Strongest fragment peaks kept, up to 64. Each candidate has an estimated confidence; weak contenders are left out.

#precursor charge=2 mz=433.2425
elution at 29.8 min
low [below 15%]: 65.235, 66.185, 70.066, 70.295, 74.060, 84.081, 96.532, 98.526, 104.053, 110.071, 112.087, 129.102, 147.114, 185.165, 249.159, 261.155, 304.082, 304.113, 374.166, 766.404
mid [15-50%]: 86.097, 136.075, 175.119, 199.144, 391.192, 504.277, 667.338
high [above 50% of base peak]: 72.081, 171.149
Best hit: VVYITDR (50%); VVYLTDR (50%)
The I/L forms fit the peaks equally well.
Precursor neutral mass: 864.470 Da
Peak labels (best match): 72.081 (V immonium), 74.060 (T immonium), 86.097 (L/I immonium), 112.087 (R-NH3 immonium), 136.075 (Y immonium), 171.149 (a2), 175.119 (y1), 199.144 (b2), 374.166 (y3-NH3), 391.192 (y3), 504.277 (y4), 667.338 (y5), 766.404 (y6)

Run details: Organism of origin: Maribacter sp. MAR_2009_72. Experimental condition: strain: MAR_2009_72 (DSM 29384); material: cells; medium: HaHa_100V with 0.3 g/L casamino acids; treatment: galactose; dose: 2 g/L; time: harvest at OD600 0.25. Protein digestion was performed with trypsin. Instrument: Q Exactive HF (fragmentation by HCD).